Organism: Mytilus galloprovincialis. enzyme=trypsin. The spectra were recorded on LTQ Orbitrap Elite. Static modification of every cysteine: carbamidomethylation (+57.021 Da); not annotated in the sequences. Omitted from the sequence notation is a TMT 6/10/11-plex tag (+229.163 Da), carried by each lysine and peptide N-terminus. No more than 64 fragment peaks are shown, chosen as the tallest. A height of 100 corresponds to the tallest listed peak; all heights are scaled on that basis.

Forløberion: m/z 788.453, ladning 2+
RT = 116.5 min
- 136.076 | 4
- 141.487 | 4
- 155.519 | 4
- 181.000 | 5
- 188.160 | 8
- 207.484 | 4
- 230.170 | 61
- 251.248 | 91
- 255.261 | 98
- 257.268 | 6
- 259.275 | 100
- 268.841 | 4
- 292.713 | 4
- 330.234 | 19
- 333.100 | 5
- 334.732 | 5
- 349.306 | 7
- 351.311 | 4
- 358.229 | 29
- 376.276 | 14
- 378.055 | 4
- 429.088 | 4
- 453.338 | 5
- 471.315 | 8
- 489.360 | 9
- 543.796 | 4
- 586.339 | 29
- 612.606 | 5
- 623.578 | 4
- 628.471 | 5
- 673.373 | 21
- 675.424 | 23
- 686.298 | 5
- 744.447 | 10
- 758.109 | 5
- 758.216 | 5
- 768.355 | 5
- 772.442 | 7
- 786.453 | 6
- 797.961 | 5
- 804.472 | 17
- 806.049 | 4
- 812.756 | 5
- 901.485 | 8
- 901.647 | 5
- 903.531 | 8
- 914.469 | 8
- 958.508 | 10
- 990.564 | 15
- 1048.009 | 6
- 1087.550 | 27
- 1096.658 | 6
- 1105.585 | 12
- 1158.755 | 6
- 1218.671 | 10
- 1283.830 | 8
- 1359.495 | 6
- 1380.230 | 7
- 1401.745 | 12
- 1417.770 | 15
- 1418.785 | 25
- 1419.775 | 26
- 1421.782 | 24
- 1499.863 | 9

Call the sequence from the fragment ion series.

The neutral mass is 1574.891 Da for the 2+ precursor at m/z 788.453.

We read the y series from the C-terminus, starting from water plus a proton (19.018):
y1 376.276: +357.258 = K(+229.16)
y2 489.360: +113.084 = L/I
y ion 675.424: +186.064 = possibly W, or A + D, or E + G (order not shown)
y ion 804.472: +129.048 = E
y ion 903.531: +99.059 = V
y ion 990.564: +87.033 = S
y ion 1105.585: +115.021 = D
y ion 1218.671: +113.086 = L/I
From the end of the y ladder to the whole peptide (MH+): 357.23 = Q with the terminal +229.16

Take a proton (1.007) as the start and read the b series from the N-terminus:
b1 358.229: +357.222 = Q with the terminal +229.16
b2 471.315: +113.086 = L/I
b3 586.339: +115.024 = D
b4 673.373: +87.034 = S
b5 772.442: +99.069 = V
b6 901.485: +129.043 = E
b7 958.508: +57.023 = G
b8 1087.550: +129.042 = E
Step from the final b ion to the whole peptide (MH+ - H2O): 470.34 = possibly K(+229.16) + L/I (order not shown)

The matched sequence, QLDSVEGELK, has a theoretical mass of 1574.892 Da. Note that the steps do not separate L from I.

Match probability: 99%
Annotation: {"y(1)": 376.276, "y(2)": 489.360, "y(4)": 675.424, "y(5)": 804.472, "y(6)": 903.531, "y(7)": 990.564, "y(8)": 1105.585, "y(9)": 1218.671, "b(1)": 358.229, "b(2)": 471.315, "b(3)": 586.339, "b(4)": 673.373, "b(5)": 772.442, "b(6)": 901.485, "b(7)": 958.508, "b(8)": 1087.550, "y(5)-H2O": 786.453, "a(1)": 330.234, "a(5)": 744.447, "cleaved tag": 230.170}